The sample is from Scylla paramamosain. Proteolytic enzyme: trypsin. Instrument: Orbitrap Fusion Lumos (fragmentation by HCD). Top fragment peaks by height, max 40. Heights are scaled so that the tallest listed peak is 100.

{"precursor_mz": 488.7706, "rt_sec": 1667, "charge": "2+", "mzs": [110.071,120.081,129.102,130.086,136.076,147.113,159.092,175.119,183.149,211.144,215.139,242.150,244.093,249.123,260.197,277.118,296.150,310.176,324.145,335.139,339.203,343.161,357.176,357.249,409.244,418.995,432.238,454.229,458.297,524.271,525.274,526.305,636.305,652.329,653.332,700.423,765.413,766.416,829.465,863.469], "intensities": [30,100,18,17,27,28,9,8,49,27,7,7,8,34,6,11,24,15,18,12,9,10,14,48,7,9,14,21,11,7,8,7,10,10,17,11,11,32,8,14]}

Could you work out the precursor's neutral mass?
975.527 Da, calculated as (m/z − 1.00728) × 2.

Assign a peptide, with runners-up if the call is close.
FEELTPIK (confidence 99%)

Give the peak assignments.
mz,ion
120.081,imm(F)
357.249,y3
249.123,a2
147.113,y1
129.102,y1-H2O
130.086,y1-NH3
277.118,b2
700.423,y6
458.297,y4
829.465,y7
260.197,y2

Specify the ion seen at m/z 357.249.
For m/z 357.249, the assignment is y3: the last 3 residues (PIK), charge 1+.